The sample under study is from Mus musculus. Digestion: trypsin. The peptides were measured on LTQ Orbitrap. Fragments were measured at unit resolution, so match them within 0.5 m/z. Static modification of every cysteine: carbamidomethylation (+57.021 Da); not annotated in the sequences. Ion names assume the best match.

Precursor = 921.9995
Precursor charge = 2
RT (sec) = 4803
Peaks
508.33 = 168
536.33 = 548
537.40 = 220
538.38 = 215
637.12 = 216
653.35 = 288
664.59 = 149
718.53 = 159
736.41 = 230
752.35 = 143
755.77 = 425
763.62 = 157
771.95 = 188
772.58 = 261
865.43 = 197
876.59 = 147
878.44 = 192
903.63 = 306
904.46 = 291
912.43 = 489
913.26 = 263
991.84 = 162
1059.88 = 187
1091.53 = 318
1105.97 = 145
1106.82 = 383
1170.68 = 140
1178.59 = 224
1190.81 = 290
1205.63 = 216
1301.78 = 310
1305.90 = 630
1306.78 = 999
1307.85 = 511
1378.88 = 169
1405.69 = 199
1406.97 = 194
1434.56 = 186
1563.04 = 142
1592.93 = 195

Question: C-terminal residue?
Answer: K, lysine.

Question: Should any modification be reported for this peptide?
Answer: Yes (a heavy SILAC label on K16).

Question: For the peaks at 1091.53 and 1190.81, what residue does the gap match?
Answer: Difference 99.28, in line with valine (V) (residue mass 99.07).

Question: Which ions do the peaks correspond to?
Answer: y5 (653.35), y6 (752.35), y7 (865.43), y11 (1301.78), y13^2+ (772.58), y15^2+ (878.44), b10 (1091.53), b11 (1190.81), b12 (1305.90), b14 (1563.04), y10-H2O (1170.68), y13-H2O^2+ (763.62), b8-H2O (903.63)

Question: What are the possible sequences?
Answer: {"SLVEIIEHGLVDEQQK(+6)": "99%"}

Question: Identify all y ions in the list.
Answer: y5, y6, y7, y11, y13 and y15.